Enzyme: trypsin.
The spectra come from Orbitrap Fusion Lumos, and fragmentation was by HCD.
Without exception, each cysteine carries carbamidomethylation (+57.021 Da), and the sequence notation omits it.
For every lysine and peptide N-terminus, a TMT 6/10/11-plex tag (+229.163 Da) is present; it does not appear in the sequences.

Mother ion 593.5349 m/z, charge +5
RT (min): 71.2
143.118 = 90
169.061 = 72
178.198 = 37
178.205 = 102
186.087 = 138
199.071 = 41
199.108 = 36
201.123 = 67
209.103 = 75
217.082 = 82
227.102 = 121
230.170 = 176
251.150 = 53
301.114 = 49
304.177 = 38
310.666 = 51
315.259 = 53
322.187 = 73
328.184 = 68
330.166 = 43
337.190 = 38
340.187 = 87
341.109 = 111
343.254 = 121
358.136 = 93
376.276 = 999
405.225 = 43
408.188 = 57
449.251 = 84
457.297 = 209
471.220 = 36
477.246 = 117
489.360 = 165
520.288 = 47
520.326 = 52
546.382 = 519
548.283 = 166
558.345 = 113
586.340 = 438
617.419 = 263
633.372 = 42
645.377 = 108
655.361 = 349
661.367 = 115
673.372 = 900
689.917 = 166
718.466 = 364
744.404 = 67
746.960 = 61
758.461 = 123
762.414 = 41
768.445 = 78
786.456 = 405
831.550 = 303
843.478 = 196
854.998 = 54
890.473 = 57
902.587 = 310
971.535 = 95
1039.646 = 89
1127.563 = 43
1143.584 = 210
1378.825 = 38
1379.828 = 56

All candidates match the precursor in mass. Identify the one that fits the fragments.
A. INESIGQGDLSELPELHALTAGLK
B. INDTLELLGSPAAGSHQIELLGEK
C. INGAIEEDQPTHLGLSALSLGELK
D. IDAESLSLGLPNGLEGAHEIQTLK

A: INESIGQGDLSELPELHALTAGLK. Matching the b and y ions to the spectrum gives 19 for A, 5 for B, 4 for C and 5 for D.

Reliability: confident, 99%
Fragment annotation:
- 186.09: int(GQ)
- 199.07: int(ES-H2O)
- 199.11: int(PE-CO)
- 201.12: int(SI)
- 209.10: int(HA)
- 217.08: int(ES)
- 227.10: int(PE)
- 230.17: intact tag
- 251.15: int(LH)
- 301.11: int(QGD)
- 315.26: a1
- 322.19: int(LHA)
- 330.17: int(ESI)
- 340.19: int(ELP)
- 343.25: b1
- 358.14: int(GQGD)
- 376.28: y1
- 457.30: b2
- 477.25: int(PELH)
- 489.36: y2
- 520.33: y8++
- 546.38: y3
- 548.28: int(PELHA)
- 558.35: a3
- 586.34: b3
- 617.42: y4
- 645.38: a4
- 655.36: b4-H2O
- 661.37: int(PELHAL)
- 673.37: b4
- 689.92: y11++
- 718.47: y5
- 758.46: a5
- 768.45: b5-H2O
- 786.46: b5
- 831.55: y6
- 843.48: b6
- 902.59: y7
- 971.54: b7
- 1039.65: y8
- 1143.58: b9
- 1378.83: y11
- 1379.83: y11 iso1